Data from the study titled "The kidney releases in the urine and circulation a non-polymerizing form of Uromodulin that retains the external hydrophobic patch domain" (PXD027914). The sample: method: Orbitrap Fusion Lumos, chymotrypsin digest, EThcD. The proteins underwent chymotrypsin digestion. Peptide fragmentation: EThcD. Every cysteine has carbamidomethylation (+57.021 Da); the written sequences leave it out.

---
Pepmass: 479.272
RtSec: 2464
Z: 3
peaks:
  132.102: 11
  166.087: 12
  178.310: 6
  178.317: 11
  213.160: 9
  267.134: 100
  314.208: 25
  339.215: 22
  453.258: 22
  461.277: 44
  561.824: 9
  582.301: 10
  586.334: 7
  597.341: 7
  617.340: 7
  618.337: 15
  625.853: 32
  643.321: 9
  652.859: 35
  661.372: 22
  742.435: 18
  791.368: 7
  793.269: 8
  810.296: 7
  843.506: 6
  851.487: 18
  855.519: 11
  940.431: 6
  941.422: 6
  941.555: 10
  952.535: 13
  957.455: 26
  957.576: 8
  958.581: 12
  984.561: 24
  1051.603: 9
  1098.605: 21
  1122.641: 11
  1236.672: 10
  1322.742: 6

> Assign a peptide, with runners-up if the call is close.
LAHNEIRTVAAGAL, confident

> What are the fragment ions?
* 132.102 = y1
* 586.334 = z7
* 742.435 = z8
* 855.519 = z9
* 984.561 = z10
* 1098.605 = z11
* 618.337 = z12++
* 617.340 = b12++
* 652.859 = b13++
* 339.215 = c3
* 453.258 = c4
* 582.301 = c5
* 851.487 = c7
* 952.535 = c8
* 1051.603 = c9
* 1122.641 = c10
* 561.824 = c10++
* 597.341 = c11++
* 625.853 = c12++
* 661.372 = c13++
* 1236.672 = z12+H

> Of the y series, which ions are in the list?
y1.

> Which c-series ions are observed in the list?
c3, c4, c5, c7, c8, c9, c10, c11, c12 and c13.